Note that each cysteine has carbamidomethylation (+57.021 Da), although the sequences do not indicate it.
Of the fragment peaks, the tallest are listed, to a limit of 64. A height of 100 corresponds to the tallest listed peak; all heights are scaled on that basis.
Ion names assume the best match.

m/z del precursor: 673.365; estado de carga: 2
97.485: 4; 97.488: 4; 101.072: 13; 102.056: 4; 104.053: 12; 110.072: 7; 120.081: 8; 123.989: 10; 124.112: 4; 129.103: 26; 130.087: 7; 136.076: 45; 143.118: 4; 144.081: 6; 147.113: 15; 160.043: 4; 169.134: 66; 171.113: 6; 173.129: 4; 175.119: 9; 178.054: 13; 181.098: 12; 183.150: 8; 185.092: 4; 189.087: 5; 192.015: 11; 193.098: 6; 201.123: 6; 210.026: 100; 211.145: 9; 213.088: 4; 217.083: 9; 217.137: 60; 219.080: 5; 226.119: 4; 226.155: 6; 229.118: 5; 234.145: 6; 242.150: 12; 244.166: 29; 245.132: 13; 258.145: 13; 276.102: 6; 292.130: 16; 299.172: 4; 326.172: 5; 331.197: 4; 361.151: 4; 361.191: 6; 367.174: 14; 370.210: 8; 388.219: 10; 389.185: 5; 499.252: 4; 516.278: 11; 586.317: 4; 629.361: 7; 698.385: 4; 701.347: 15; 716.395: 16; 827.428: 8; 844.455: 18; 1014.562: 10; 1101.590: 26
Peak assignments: 147.113 = y1 +K; 244.166 = y2 +P; 331.197 = y3 +S; 388.219 = y4 +G; 516.278 = y5 +Q; 629.361 = y6 +L; 716.395 = y7 +S; 844.455 = y8 +Q; 1014.562 = y10 +GL; 1101.590 = y11 +S; 245.132 = b2 +IM; 389.185 = b4 +SG; 129.103 = y1-H2O; 130.087 = y1-NH3; 226.155 = y2-H2O; 370.210 = y4-H2O; 499.252 = y5-NH3; 698.385 = y7-H2O; 827.428 = y8-NH3; 217.137 = a2; 361.191 = a4; 258.145 = internal SGL; 276.102 = internal MSG; 299.172 = internal GLQ; 101.072 = imm. Q; 104.053 = imm. M
Best hit: IMSGLQSLQGSPK, 0.99
Chemical formula: C57H100N16O19S | Monoisotopic mass: 1344.7071 Da | Share of listed intensity explained: 42% | Cleavages seen: 11 of 12 | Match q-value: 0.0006 | Precursor neutral mass: 1344.715 Da | Residues whose order the peaks leave open: I1-M2

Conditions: Digestion of the proteins employed trypsin. Instrument = Q Exactive; fragmentation = HCD.